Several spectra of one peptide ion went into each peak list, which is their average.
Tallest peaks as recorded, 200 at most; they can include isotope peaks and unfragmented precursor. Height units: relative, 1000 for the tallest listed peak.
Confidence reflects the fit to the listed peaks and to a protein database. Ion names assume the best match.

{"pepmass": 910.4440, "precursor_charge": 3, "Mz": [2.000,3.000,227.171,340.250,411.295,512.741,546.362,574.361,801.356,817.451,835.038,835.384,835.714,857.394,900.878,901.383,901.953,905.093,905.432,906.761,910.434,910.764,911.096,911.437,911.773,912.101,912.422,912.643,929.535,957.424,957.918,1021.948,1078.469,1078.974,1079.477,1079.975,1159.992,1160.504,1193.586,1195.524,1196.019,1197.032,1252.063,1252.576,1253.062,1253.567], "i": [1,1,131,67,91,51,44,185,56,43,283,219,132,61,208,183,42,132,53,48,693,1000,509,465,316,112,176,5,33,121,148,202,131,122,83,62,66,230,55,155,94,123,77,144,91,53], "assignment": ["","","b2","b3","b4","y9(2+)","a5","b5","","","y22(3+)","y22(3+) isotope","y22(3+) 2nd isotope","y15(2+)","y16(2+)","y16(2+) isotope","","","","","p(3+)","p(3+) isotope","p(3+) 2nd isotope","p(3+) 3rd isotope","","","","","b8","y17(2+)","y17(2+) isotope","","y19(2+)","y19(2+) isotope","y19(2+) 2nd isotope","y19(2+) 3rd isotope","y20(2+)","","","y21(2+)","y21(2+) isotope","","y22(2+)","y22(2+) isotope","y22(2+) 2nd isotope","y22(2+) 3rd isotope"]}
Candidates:
#1 LLLAYNQISNNC(cam)GMLHYTSGGQFK (confidence 90%)
Modifications: carbamidomethylation on C12
Monoisotopic mass: 2728.3101 Da
Bond coverage: 8 of 23
Residues the ladder does not order: N6-Q7, N10-L15, H16-K24

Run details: Organism of origin: Zea mays. The technique used to fragment the peptides was CID.